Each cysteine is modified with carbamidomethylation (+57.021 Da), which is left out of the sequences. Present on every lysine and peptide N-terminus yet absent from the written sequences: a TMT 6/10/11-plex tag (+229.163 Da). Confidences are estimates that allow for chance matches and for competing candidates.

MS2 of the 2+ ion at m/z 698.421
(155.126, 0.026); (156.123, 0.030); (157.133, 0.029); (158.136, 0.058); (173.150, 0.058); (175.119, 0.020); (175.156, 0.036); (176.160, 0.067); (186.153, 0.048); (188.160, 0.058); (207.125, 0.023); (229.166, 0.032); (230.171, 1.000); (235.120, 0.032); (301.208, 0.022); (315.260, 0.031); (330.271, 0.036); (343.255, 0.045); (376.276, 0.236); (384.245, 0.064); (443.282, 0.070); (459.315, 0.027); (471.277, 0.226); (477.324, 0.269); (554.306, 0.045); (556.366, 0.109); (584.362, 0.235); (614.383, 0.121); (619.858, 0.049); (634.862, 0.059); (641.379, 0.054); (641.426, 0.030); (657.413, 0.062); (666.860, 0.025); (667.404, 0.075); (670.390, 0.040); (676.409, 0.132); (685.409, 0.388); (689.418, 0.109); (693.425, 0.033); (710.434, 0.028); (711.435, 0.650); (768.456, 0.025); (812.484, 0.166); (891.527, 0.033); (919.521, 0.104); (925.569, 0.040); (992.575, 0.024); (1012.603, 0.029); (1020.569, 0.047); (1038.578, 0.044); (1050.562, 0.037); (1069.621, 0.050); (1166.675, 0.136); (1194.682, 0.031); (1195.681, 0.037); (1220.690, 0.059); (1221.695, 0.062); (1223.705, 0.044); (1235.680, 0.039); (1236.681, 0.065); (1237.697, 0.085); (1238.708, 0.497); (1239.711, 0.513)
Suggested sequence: PGSITPHTK
Confidence: almost certain, 99%
Mods: only the fixed ones | Formula: C57[13C]8H108N14[15N]2O17 | Share of listed intensity explained: 61% | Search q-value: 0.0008 | From protein: Elongation factor Tu (tuf, P33171) | Precursor neutral mass: 1394.827 Da | Residues the ladder does not order: none
What each peak is: 207.13 int(PH-CO), 230.17 tag ion, 235.12 int(PH), 376.28 y1, 384.25 b2, 443.28 a3, 459.32 y2-H2O, 471.28 b3, 477.32 y2, 556.37 a4, 584.36 b4, 614.38 y3, 657.41 a5, 667.40 b5-H2O, 685.41 b5, 689.42 p-H2O^2, 693.43 y4-H2O, 711.44 y4, 812.48 y5, 891.53 a7, 919.52 b7, 925.57 y6, 992.58 a8, 1012.60 y7, 1020.57 b8, 1069.62 y8

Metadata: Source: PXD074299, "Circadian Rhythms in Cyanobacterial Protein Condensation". The biological source of the sample is Synechococcus elongatus PCC 7942 = FACHB-805. Sample conditions: strain: PCC 7942; time: dusk; extract: insoluble pellet fraction. Proteolytic enzyme: trypsin. For these measurements the instrument was Orbitrap Fusion Lumos and fragmentation was done by HCD.